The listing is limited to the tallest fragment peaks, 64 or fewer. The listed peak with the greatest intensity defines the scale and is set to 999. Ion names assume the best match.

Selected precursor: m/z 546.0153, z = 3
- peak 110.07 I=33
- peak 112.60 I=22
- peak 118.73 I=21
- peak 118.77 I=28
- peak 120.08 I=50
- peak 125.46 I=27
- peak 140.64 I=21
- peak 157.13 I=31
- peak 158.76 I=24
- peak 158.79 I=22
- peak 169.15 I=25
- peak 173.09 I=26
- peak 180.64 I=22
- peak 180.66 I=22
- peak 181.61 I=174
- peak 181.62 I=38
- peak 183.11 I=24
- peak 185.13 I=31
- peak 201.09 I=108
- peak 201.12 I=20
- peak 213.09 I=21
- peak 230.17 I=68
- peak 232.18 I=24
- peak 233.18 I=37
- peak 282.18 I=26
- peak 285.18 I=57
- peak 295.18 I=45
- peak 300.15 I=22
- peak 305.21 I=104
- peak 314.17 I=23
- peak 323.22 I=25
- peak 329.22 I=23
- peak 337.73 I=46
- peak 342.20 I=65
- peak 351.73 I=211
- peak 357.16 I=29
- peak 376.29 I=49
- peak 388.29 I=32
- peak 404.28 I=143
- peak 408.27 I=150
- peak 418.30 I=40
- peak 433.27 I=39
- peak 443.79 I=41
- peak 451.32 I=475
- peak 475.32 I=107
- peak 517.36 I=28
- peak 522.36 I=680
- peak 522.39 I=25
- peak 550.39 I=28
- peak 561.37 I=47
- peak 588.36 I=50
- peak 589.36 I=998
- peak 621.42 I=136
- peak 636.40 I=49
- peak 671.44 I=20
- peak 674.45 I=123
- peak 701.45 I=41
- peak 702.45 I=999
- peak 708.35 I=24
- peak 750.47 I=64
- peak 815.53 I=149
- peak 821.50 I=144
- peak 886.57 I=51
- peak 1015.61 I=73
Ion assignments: 702.45 b4+ | 589.36 b3+ | 522.36 y2+ | 451.32 y1+ | 815.53 b5+ | 821.50 y5+ | 404.28 b1+ | 621.42 y3+ | 674.45 a4+ | 201.09 internal-AE | 475.32 b2+ | 305.21 whole tag | 1015.61 b7+ | 750.47 y4+ | 886.57 b6+ | 376.29 a1+ | 561.37 a3+ | 185.13 internal-IA | 157.13 internal-IA-CO | 173.09 internal-AE-CO | 314.17 internal-IAE | 300.15 internal-AEV
Sequence: [TMTpro]-VANIIAEVAK[TMTpro], 99%
Modifications: a TMTpro tag on the N-terminus and a TMTpro tag on K10; Calculated monoisotopic mass: 1635.0216 Da; Error: +1.5 ppm; Matched intensity: 72%; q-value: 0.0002; Neutral mass: 1635.024 Da; Order taken from the database: none

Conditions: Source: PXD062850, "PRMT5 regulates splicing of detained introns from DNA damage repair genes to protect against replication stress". Sample origin: Homo sapiens. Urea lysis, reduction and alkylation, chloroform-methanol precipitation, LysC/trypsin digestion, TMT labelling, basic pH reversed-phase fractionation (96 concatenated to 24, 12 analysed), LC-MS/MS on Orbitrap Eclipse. Sample conditions: material: Merkel cell carcinoma cells. The digest was prepared with trypsin. Fragmentation was carried out by HCD, with Orbitrap Eclipse as the instrument.